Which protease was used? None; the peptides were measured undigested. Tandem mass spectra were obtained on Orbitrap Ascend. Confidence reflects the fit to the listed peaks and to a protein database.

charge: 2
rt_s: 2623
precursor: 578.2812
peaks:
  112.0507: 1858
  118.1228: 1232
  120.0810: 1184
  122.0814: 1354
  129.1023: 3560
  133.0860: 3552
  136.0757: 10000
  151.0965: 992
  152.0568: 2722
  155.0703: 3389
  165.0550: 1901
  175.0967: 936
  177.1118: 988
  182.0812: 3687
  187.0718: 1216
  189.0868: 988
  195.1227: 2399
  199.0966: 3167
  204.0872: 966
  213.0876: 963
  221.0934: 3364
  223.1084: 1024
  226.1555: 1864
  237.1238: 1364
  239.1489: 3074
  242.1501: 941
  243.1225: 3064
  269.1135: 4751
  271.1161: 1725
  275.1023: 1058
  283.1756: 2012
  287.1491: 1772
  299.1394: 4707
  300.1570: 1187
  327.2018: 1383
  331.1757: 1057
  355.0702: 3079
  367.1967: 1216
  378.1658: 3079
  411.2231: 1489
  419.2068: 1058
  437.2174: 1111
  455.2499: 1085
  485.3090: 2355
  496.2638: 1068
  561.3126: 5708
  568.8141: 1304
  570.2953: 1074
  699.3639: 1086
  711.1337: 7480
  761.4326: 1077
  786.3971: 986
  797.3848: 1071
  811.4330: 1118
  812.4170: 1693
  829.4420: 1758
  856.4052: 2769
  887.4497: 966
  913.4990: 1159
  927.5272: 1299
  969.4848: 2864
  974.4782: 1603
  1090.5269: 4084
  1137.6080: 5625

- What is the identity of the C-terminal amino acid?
  It is tyrosine (Y).

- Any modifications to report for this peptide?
  None.

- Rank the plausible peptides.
  #1 GEIGKDVSTSY, probability 0.99

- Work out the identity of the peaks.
  imm. Y	136.0757
y1	182.0812
b2	187.0718
y2	269.1135
b3	300.1570
b7	699.3639
b8	786.3971
y8	856.4052
b9	887.4497
y9	969.4848
b10	974.4782

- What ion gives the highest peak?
  Peak m/z 136.0757 -> imm. Y: the immonium ion of tyrosine.

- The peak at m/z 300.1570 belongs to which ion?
  You are looking at b3 at m/z 300.1570, which corresponds to the first 3 residues (GEI), charge 1+.

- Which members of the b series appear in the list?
  b2, b3, b7, b8, b9 and b10.

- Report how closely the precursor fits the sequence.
  That is an error of +2.0 ppm, since the calculated m/z is 578.2800.